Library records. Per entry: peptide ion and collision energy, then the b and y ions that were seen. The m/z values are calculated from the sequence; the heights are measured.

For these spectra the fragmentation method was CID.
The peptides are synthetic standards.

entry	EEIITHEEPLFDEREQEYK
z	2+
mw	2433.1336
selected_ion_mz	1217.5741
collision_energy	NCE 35
m/z,I,assignment
372.1765,1.4,b3
439.2187,1.2,y3
485.2606,0.4,b4
539.7562,0.1,b9++
567.2773,2.6,y4
586.3083,0.6,b5
596.2982,0.1,b10++
669.8325,0.2,b11++
696.3199,2.4,y5
723.3672,4.5,b6
727.3459,0.3,b12++
727.3515,0.3,y11++
791.8672,0.3,b13++
791.8728,0.3,y12++
852.4098,30.0,b7
852.4210,30.0,y6
856.3941,1.3,y13++
869.9178,2.5,b14++
934.4391,3.1,b15++
981.4524,100.0,b8
981.4636,100.0,y7
998.4683,4.6,b16++
1078.5051,2.6,b9
1096.4906,10.8,y8
1191.5892,6.0,b10
1243.5590,5.4,y9
1338.6576,4.1,b11
1356.6431,1.7,y10
1453.6846,84.0,b12
1453.6958,84.0,y11
1582.7272,21.9,b13
1582.7384,21.9,y12
1711.7810,9.1,y13
1738.8282,1.0,b14
1848.8398,5.9,y14
1867.8708,2.8,b15
1949.8876,4.6,y15
1995.9294,0.8,b16

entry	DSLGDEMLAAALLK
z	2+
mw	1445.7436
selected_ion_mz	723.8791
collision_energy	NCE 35
m/z,I,assignment
203.0663,0.1,b2
260.1969,13.7,y2
316.1503,4.7,b3
350.2418,0.2,y7++
373.1718,41.7,b4
373.2809,41.7,y3
444.3181,56.7,y4
480.2834,0.5,y9++
488.1987,13.0,b5
515.3552,63.3,y5
537.7968,1.0,y10++
566.3076,1.4,y11++
586.3923,89.1,y6
617.2413,20.3,b6
622.8496,85.7,y12++
666.3656,6.0,y13++
699.4763,66.6,y7
748.2818,21.4,b7
830.5168,59.8,y8
861.3658,36.0,b8
932.4030,33.9,b9
959.5594,46.5,y9
1003.4401,33.9,b10
1074.4772,58.3,b11
1074.5863,58.3,y10
1131.6078,100.0,y11
1187.5613,18.6,b12
1244.6919,5.6,y12
1300.6454,15.5,b13

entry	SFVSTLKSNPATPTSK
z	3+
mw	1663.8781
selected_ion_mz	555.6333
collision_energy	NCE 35
m/z,I,assignment
168.0999,0.1,y3++
216.6263,0.1,y4++
234.1448,0.3,y2
235.1077,18.3,b2
267.1501,0.2,y5++
302.6687,0.3,y6++
334.1761,9.7,b3
335.1925,1.6,y3
351.1951,12.7,y7++
382.2211,0.2,b7++
408.2165,0.8,y8++
421.2082,2.3,b4
432.2453,3.5,y4
482.7585,2.6,b9++
522.2559,1.8,b5
533.2930,9.4,y5
566.8035,2.1,b11++
604.3301,1.8,y6
617.3273,2.8,b12++
622.8459,7.2,y12++
635.3399,1.7,b6
666.3619,38.8,y13++
701.3828,10.0,y7
716.3776,100.0,b14++
789.4303,0.1,y15++
815.4258,0.2,y8
850.4669,0.5,b8
902.4578,0.5,y9
964.5098,4.0,b9
1030.5527,0.1,y10
1061.5626,0.1,b10
1132.5997,0.1,b11
1143.6368,0.1,y11
1233.6473,0.1,b12